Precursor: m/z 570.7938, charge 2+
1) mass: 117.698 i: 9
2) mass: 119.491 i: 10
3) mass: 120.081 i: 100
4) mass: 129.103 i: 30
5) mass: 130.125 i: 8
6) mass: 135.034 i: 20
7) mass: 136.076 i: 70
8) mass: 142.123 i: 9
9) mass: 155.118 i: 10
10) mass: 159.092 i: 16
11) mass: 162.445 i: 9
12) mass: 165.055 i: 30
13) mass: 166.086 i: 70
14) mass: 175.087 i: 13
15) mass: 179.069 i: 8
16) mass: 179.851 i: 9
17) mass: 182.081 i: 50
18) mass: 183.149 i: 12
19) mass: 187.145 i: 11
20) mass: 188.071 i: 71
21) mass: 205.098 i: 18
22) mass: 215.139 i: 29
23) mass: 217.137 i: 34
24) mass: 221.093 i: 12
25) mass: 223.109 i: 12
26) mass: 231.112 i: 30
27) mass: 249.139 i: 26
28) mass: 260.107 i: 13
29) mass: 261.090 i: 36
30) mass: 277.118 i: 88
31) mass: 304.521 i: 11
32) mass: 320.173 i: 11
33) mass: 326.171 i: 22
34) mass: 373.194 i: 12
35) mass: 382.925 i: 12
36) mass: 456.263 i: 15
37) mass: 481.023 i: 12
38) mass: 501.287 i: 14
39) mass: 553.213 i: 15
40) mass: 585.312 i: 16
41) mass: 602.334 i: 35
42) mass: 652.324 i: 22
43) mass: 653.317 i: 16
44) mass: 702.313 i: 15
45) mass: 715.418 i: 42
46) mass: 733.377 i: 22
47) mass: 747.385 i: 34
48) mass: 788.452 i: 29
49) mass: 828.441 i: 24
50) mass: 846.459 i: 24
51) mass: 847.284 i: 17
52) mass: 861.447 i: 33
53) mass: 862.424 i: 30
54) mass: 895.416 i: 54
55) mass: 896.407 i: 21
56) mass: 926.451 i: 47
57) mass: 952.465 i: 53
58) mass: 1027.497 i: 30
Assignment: ITKMQIMEF (confidence 0.99)
Chemical formula: C51H85N11O14S2; Calculated mass: 1139.5719 Da; Bonds covered: 6 of 8; Taxon: Homo sapiens; Residues whose order the peaks leave open: K3-Q5
Matched peaks:
* 120.08 = Imm-F
* 166.09 = y1
* 187.15 = a2
* 215.14 = b2
* 277.12 = y2-H2O
* 373.19 = internal-MQI
* 456.26 = b4-H2O
* 501.29 = internal-KMQI
* 585.31 = b5-NH3
* 602.33 = b5
* 715.42 = b6
* 828.44 = b7-H2O
* 846.46 = b7
* 926.45 = y7
* 1027.50 = y8

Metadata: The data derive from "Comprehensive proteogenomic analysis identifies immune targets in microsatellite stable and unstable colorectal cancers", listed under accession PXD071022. Species of origin: Homo sapiens. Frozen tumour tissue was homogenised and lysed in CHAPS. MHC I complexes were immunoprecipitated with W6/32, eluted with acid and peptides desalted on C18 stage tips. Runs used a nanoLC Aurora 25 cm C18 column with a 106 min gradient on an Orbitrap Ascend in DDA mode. Sample conditions: material: primary tumor tissue (colon); clinical group: colorectal adenocarcinoma; extract: HLA class I peptides (W6/32 immunoprecipitation). No protease was used to prepare these peptides. These spectra were measured on Orbitrap Ascend.